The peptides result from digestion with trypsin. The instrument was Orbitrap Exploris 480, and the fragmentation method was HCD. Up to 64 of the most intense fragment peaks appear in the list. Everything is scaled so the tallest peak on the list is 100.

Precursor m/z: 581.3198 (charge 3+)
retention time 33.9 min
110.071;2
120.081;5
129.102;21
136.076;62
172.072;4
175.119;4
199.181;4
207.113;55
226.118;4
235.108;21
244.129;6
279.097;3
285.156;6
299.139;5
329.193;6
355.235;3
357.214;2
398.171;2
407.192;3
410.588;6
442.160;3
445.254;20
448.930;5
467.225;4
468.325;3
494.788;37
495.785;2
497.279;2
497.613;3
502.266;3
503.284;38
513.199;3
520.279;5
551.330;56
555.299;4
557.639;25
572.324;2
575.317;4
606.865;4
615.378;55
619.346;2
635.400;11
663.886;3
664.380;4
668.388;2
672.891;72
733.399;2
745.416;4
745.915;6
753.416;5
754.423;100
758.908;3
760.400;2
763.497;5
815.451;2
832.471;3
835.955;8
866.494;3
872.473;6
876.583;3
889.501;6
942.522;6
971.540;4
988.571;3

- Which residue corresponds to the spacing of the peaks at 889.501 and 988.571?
  The gap comes to 99.070. The residue that fits is valine (V), residue mass 99.068.

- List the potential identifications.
  AYYDKLVGFLSRPGR
Estimated confidence: 99%

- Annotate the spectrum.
  120.081 [imm. F], 136.076 [imm. Y], 175.119 [y1], 207.113 [a2], 235.108 [b2], 244.129 [int DK], 279.097 [int YD], 329.193 [y3], 357.214 [int DKL], 398.171 [b3], 407.192 [int YDK], 442.160 [int YYD], 445.254 [y8++], 448.930 [y12+++], 494.788 [y9++], 503.284 [y13+++], 513.199 [b4], 520.279 [int YDKL], 551.330 [y10++], 555.299 [y5-NH3], 557.639 [y14+++], 572.324 [y5], 575.317 [precursor-H2O+++], 606.865 [y11-NH3++], 615.378 [y11++], 663.886 [y12-H2O++], 664.380 [y12-NH3++], 668.388 [y6-NH3], 672.891 [y12++], 745.416 [y13-H2O++], 745.915 [y13-NH3++], 754.423 [y13++], 815.451 [y7-NH3], 832.471 [y7], 835.955 [y14++], 872.473 [y8-NH3], 889.501 [y8], 971.540 [y9-NH3], 988.571 [y9]